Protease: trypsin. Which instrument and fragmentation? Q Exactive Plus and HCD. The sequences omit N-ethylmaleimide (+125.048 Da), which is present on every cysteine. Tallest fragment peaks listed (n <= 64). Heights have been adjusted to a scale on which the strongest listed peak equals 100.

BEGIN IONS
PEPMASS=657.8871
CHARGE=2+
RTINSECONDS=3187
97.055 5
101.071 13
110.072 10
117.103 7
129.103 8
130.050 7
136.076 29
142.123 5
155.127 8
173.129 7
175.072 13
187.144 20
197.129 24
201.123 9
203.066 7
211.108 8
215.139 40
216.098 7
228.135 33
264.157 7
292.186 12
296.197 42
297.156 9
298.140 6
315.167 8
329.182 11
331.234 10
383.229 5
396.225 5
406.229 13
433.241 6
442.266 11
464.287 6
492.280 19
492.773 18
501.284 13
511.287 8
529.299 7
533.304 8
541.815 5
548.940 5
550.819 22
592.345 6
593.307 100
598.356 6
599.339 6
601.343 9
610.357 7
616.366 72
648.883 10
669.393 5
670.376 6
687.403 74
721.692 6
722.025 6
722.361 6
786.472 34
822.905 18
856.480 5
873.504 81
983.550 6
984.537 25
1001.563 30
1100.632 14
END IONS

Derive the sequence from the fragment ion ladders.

Precursor record: m/z 657.8871 | charge 2+ | neutral mass 1313.760 Da.

Here is the y series, read from the C-terminus and starting from water plus a proton (19.018):
y1 155.127: +136.109 = K(+8.01)
y2 292.186: +137.059 = H
y3 406.229: +114.043 = N
y5 616.366: +210.137 = a gap that could be L/I + P
y6 687.403: +71.037 = A
y7 786.472: +99.069 = V
y8 873.504: +87.032 = S
y9 1001.563: +128.059 = Q
y10 1100.632: +99.069 = V
Gap between the last y ion and the whole peptide (MH+): 214.13 = a gap that could be L/I + T

b series, N-terminal end first, starting from the mass of a proton (1.007):
b2 215.139: +214.132 = a gap that could be L/I + T
b4 442.266: +227.127 = a gap that could be A + R, or L/I + N, or Q + V
b5 529.299: +87.033 = S

These steps get as far as [gap 214.132]VQSVA[gap 210.137]NHK[Label:13C(6)15N(2)], leaving the gaps open.

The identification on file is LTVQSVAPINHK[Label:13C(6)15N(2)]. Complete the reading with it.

LT accounts for the 214.132 gap (calc. 214.132).
PI accounts for the 210.137 gap (calc. 210.137).
Total: 1313.755 Da calculated, 1313.760 Da from the precursor.

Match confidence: 99%
Explained peaks: 101.071: immonium Q, 110.072: immonium H, 155.127: y(1), 173.129: internal-TV-CO, 187.144: a(2), 197.129: b(2)-H2O, 201.123: internal-TV, 215.139: b(2), 216.098: internal-QS, 228.135: internal-VQ, 292.186: y(2), 296.197: b(3)-H2O, 297.156: internal-VQS-H2O, 315.167: internal-VQS, 329.182: internal-TVQ, 396.225: internal-APIN, 406.229: y(3), 442.266: b(4), 492.280: y(9)-H2O++, 492.773: y(9)-NH3++, 501.284: y(9)++, 511.287: b(5)-H2O, 529.299: b(5), 541.815: y(10)-H2O++, 550.819: y(10)++, 599.339: y(5)-NH3, 601.343: y(11)++, 610.357: b(6)-H2O, 616.366: y(5), 648.883: precursor-H2O++, 670.376: y(6)-NH3, 687.403: y(6), 786.472: y(7), 856.480: y(8)-NH3, 873.504: y(8), 983.550: y(9)-H2O, 984.537: y(9)-NH3, 1001.563: y(9), 1100.632: y(10)